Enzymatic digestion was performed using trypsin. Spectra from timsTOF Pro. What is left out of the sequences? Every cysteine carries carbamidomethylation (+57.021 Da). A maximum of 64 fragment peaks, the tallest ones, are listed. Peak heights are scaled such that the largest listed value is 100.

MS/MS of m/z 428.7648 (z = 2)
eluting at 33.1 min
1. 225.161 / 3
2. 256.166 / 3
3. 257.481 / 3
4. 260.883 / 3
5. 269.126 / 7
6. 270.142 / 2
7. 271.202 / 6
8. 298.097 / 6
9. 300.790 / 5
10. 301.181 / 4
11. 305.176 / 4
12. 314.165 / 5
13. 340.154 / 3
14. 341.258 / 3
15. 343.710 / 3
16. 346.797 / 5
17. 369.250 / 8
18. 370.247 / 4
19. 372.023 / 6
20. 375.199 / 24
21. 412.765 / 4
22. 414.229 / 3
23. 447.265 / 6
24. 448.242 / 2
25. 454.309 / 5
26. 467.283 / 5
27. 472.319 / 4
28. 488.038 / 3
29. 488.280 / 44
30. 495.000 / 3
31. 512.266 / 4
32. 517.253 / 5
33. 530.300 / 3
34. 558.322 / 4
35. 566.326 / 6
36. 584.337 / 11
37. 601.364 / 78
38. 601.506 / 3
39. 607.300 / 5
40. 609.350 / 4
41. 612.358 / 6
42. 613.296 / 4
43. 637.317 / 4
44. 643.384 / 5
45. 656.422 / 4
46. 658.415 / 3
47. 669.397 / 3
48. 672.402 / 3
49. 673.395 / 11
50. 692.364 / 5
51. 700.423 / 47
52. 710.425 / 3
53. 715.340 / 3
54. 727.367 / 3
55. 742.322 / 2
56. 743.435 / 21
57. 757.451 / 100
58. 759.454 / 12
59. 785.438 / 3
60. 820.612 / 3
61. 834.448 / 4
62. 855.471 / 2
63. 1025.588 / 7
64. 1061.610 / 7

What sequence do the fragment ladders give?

Precursor (2+) at m/z 428.7648: neutral mass 855.515 Da.

Here is the y series, read from the C-terminus and starting from water plus a proton (19.018):
y ion 375.199: +356.181 = a gap (residues unknown)
y ion 488.280: +113.081 = L/I
y ion 601.364: +113.084 = L/I
y ion 700.423: +99.059 = V
y ion 757.451: +57.028 = G
Delta (MH+ - last y): 99.07 = V

Here is the b series, read from the N-terminus and starting from a proton (1.007):
b ion 256.166: +255.159 = a gap, perhaps R + V
b ion 369.250: +113.084 = L/I

That gives VGVLL<gap 356.181>; these steps do not settle the rest. L stands for leucine or isoleucine, which have the same mass.

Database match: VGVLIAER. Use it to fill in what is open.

Gap 356.181 -> AER (356.181)
The whole peptide comes to 855.518 Da, against 855.515 measured.

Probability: 99%
What each peak is: 757.451 is y_7 | 601.364 is y_5 | 700.423 is y_6 | 488.280 is y_4 | 375.199 is y_3 | 584.337 is y_5-NH3 | 369.250 is b_4 | 256.166 is b_3